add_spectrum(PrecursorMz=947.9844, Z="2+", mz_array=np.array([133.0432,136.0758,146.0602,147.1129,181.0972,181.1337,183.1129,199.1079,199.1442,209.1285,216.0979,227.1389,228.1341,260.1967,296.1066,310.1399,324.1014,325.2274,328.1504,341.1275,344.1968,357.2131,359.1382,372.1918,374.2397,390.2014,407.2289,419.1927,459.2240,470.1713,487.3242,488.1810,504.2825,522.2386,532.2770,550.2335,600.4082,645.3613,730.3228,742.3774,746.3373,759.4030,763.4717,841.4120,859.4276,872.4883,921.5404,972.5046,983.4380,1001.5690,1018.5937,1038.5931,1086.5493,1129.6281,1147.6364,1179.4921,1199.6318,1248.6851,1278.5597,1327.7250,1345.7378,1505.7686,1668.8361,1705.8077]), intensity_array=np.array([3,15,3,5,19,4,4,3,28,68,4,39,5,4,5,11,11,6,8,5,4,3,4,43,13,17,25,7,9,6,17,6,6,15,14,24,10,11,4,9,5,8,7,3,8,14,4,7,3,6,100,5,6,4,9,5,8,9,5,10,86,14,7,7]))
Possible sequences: {"(+26.02)-VTYC(+57.02)PTEPGTYIINIK": "probable, 90%"}
PTMs: an acetaldehyde adduct on the N-terminus and carbamidomethylation on C4 | Matched intensity: 81% | Bonds covered: 13 of 15 | Stretches of unproven order: V1-T2, G9-T10
Annotated peaks:
133.04  imm C(cam)
136.08  imm Y
147.11  y1
181.10  internal PT-H2O
199.11  internal PT
199.14  a2
209.13  b2-H2O
227.14  b2
228.13  internal IN
260.20  y2
296.11  internal YC(+57.02)-CO
310.14  internal PTE-H2O
324.10  internal YC(+57.02)
328.15  internal PTE
341.13  internal C(+57.02)PT-H2O
357.21  y3-NH3
359.14  internal C(+57.02)PT
372.19  b3-H2O
374.24  y3
390.20  b3
419.19  internal PGTY
487.32  y4
488.18  internal C(+57.02)PTE
504.28  internal YIIN
522.24  a4
532.28  internal PGTYI
550.23  b4
600.41  y5
645.36  internal PGTYII
730.32  b6-H2O
763.47  y6
921.54  y8
1001.57  y9-NH3
1018.59  y9
1129.63  y10-H2O
1147.64  y10
1248.69  y11
1327.73  y12-H2O
1345.74  y12
1505.77  y13
1668.84  y14

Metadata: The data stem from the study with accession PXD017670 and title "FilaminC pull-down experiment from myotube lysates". Species listed for the study: Homo sapiens and Mus musculus. Recorded for this sample: strain: C2 myotubes; material: myotube lysate pull-down eluate (gel band). Protease used: trypsin. Instrument for these spectra: Q Exactive. Processing: isotope clusters collapsed and converted to charge 1; other peaks left as measured.